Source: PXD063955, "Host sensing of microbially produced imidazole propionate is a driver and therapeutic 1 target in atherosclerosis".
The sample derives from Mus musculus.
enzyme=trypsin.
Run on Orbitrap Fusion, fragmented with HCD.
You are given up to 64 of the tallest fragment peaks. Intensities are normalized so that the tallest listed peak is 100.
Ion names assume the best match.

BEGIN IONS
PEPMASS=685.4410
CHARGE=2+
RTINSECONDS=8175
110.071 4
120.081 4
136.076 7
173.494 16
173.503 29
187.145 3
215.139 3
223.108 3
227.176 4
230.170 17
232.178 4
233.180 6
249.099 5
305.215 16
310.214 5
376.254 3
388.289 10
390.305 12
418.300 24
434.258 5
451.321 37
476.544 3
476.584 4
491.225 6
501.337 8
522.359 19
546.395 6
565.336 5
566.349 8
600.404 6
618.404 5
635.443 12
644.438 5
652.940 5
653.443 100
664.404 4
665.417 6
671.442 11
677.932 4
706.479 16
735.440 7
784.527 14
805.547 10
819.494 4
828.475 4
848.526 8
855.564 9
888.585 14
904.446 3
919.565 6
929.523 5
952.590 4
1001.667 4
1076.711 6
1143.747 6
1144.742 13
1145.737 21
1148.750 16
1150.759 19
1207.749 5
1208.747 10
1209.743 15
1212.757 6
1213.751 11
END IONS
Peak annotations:
451.32: y1+ +K(tmtpro)
522.36: y2+ +A
635.44: y3+ +L
706.48: y4+ +A
805.55: y5+ +V
952.59: y6+ +M(ox)
418.30: b1+ +(tmtpro)-L
565.34: b2+ +M(ox)
664.40: b3+ +V
735.44: b4+ +A
848.53: b5+ +L
919.57: b6+ +A
888.59: y6-CH4SO+
501.34: b2-CH4SO+
600.40: b3-CH4SO+
671.44: b4-CH4SO+
784.53: b5-CH4SO+
855.56: b6-CH4SO+
390.31: a1+
653.44: parent-CH4SO++
305.22: cleaved tag
Assignment: (tmtpro)-LM(ox)VALAK(tmtpro)
Confidence in the match: 99%
PTMs: a TMTpro tag on the N-terminus, oxidation on M2 and a TMTpro tag on K7 | Calculated mass: 1368.8660 Da | Share of listed intensity explained: 51% | Bond coverage: 6 of 6 | Protein's organism: Mus musculus | Observed mass: 1368.867 Da | Order taken from the database: none